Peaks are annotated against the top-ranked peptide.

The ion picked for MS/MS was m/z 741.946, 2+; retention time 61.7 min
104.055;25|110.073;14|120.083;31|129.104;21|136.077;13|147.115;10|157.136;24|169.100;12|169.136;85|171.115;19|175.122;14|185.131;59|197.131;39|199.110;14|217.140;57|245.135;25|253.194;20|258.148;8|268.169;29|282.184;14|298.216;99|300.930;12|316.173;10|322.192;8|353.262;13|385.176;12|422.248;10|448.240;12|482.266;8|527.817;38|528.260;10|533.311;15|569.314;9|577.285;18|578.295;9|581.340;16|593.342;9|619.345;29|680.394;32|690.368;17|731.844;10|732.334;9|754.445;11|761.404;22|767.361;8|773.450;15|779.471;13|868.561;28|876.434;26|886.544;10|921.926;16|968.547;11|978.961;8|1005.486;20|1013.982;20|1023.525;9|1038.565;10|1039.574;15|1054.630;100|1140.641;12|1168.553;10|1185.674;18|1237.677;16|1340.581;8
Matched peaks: y1 at 147.115 | y7 at 773.450 | y8 at 886.544 | y10 at 1054.630 | y10²⁺ at 527.817 | y11 at 1185.674 | y11²⁺ at 593.342 | b2 at 185.131 | b3 at 298.216 | y1-H2O at 129.104 | y2-H2O at 258.148 | a2 at 157.136 | PAI internal at 282.184 | AIM internal at 316.173 | PAIAE internal at 482.266 | PAIAEV internal at 581.340 | M immonium at 104.055
Proposed sequence: LAIMPAIAEVVVEK
Match probability: 0.90
Modifications: none
Elemental formula: C68H119N15O19S
Monoisotopic mass: 1481.8527 Da
Source protein: TetR family transcriptional regulator (RAK27_02845, A0AAW9K5I6)
Position in protein: 49-62
Residues the ladder does not order: L1-A2, P5-A6, A8-E13

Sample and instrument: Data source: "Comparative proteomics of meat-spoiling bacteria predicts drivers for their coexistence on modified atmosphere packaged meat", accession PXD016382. Recorded for this sample: material: bacterial cells; medium: meat simulation medium; time: exponential growth phase. The proteins were cleaved with trypsin. Spectra were acquired by HCD fragmentation; the instrument was Q Exactive HF-X.